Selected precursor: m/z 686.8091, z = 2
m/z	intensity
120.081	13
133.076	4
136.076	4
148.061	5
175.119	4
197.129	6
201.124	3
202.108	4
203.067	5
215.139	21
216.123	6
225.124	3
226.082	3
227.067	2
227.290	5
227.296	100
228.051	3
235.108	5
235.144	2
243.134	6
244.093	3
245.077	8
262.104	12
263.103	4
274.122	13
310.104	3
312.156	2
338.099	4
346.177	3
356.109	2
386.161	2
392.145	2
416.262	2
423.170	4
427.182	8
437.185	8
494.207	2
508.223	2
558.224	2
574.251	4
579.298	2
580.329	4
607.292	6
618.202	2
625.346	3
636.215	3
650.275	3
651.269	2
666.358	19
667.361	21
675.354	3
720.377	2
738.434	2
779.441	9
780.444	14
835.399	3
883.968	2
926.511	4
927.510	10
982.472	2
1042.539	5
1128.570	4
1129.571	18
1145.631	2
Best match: LC(cam)YVALDFENE
Probability correct: 99%
Chemical formula: C61H89N13O21S | Calculated mass: 1371.6017 Da | Mass error: +1.4 ppm | Share of listed intensity explained: 19% | Precursor neutral mass: 1371.604 Da | Residues whose order the peaks leave open: L1-C2, V4-A5
Annotated peaks: 148.06: y1, 262.10: y2, 274.12: b2, 437.19: b3, 607.29: b5, 720.38: b6, 835.40: b7, 982.47: b8, 244.09: y2-18, 245.08: y2-17, 636.22: y5-17, 579.30: a5, 120.08: immonium F, 136.08: immonium Y

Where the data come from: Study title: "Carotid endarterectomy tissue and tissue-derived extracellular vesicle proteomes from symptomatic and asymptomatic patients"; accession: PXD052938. Sample from Homo sapiens. Proteins were proteolysed with trypsin. The instrument was Orbitrap Exploris 480, and the fragmentation method was HCD.